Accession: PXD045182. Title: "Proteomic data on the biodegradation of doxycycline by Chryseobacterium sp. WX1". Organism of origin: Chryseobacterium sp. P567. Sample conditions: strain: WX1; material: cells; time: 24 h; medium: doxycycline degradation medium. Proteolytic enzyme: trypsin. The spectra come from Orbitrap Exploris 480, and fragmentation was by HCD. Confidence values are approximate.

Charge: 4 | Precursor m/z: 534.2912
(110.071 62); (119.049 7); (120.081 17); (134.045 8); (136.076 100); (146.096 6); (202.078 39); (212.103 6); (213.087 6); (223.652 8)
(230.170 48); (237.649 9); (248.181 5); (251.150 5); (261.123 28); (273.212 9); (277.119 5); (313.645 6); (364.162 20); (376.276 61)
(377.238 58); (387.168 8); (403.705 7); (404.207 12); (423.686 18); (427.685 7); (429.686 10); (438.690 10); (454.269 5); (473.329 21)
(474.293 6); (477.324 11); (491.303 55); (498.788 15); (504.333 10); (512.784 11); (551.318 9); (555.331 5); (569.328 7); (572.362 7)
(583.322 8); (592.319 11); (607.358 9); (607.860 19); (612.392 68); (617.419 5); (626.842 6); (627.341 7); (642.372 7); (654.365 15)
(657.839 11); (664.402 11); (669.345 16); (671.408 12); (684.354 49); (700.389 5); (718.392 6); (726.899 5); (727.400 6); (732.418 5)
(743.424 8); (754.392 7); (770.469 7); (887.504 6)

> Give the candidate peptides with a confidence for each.
SDVLK(+229.16)DHIDDIYDK(+229.16)
Estimated confidence: confident

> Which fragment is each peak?
110.071 Imm-H
136.076 Imm-Y
230.170 intact tag
376.276 y1
491.303 y2
512.784 b7^2
569.328 b8^2
626.842 b9^2
627.341 b9^2 13C
654.365 y3
684.354 b10^2
887.504 b6

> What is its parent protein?
Type VI secretion system transmembrane protein TssO (EU348_11665, A0A411DN62, Chryseobacterium indologenes), residues 64 to 77.

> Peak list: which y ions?
y1, y2 and y3.

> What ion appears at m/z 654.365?
The ion observed at m/z 654.365 is y3. It represents the last 3 residues (YDK), charge 1+.